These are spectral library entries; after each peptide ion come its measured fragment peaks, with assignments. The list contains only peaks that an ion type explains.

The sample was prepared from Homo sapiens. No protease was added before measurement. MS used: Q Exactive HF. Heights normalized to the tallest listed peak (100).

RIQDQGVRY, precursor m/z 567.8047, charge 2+
84.045 25 imm. Q-NH3
86.097 54 imm. L/I
101.071 7 imm. Q
112.087 8 imm. R-NH3
136.076 37 imm. Y
182.081 9 y1
321.157 8 y2-NH3
338.183 3 y2
496.251 7 b4-NH3
513.278 62 b4
622.331 52 y5
681.331 5 b6-NH3
698.358 8 b6
797.427 10 b7
865.418 7 y7
1134.602 100 parent
How sure: firm